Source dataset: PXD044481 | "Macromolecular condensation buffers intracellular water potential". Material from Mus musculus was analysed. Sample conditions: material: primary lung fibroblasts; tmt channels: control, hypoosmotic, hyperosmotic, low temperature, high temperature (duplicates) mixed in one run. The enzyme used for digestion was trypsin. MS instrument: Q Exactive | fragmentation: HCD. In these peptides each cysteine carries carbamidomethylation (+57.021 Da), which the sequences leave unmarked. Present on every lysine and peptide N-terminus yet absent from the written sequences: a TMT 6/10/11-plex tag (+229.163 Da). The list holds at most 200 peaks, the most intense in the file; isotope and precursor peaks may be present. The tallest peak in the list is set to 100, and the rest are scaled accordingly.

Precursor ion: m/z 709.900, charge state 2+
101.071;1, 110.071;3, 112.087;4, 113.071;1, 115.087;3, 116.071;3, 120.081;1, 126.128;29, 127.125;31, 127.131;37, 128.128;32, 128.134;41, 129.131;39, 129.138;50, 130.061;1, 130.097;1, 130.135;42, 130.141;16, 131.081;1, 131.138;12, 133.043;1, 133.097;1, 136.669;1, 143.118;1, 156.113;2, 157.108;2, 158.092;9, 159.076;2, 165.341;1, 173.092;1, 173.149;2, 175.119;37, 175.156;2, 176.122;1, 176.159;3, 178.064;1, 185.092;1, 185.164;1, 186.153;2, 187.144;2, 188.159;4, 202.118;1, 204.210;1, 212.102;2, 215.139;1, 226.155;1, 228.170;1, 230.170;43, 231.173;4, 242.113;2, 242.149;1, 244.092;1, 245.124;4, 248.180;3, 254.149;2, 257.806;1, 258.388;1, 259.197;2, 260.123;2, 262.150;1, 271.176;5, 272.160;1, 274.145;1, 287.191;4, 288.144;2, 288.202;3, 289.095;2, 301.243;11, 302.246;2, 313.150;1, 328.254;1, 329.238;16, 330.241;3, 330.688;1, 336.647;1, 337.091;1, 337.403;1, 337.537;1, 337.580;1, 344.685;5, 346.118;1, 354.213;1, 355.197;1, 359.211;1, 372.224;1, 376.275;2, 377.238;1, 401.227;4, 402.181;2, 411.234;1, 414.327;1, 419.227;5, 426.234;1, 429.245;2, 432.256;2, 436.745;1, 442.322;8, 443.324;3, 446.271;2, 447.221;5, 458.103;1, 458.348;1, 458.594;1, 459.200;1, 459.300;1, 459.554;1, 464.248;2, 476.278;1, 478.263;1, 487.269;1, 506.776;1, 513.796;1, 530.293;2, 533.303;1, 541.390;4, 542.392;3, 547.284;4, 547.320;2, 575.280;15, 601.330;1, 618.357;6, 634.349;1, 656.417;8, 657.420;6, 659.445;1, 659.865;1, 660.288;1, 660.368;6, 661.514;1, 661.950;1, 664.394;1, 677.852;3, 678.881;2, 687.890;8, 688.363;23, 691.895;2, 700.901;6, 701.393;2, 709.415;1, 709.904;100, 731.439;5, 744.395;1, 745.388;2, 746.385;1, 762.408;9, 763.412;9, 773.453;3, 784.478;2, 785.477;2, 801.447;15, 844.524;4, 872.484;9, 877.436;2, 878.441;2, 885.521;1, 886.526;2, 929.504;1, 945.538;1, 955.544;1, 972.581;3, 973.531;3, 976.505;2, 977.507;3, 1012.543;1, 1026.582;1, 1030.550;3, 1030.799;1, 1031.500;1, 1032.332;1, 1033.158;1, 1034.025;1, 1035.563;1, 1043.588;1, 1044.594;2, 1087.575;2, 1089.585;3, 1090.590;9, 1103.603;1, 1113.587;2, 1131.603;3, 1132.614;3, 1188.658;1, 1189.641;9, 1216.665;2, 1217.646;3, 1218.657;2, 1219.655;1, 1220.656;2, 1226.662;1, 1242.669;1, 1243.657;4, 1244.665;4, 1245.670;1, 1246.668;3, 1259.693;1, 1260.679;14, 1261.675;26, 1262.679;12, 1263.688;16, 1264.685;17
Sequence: GCQLIATGTLR
Conf.: 99%
Other contenders: none
Mods: only the fixed ones
Molecular formula: C57[13C]4H108N17[15N]O18S
Matched intensity: 65%
Order taken from the database: none
Peaks accounted for: 101.071 imm Q, 112.087 imm R-NH3, 126.128 reporter ion, 127.125 reporter ion, 127.131 reporter ion, 128.128 reporter ion, 128.134 reporter ion, 129.131 reporter ion, 129.138 reporter ion, 130.135 reporter ion, 130.141 reporter ion, 131.138 reporter ion, 133.043 imm C(cam), 157.108 y1-H2O, 158.092 y1-NH3, 175.119 y1, 176.122 y1 13C, 230.170 intact tag, 231.173 intact tag 13C, 242.113 int TGT-H2O, 254.149 int GTL-H2O, 259.197 a1, 260.123 int TGT, 271.176 y2-NH3, 272.160 int GTL, 287.191 b1, 288.202 y2, 372.224 y3-NH3, 402.181 int CQL, 419.227 a2, 429.245 y4-NH3, 446.271 y4, 447.221 b2, 530.293 y5-NH3, 547.284 a3, 547.320 y5, 575.280 b3, 601.330 y6-NH3, 618.357 y6, 660.368 a4, 688.363 b4, 700.901 p-H2O 2+, 701.393 p-NH3 2+, 709.904 p 2+, 731.439 y7, 773.453 a5, 801.447 b5, 844.524 y8, 872.484 b6, 945.538 a7, 972.581 y9, 973.531 b7, 1012.543 b8-H2O, 1030.550 b8, 1103.603 a9, 1113.587 b9-H2O, 1131.603 b9, 1132.614 y10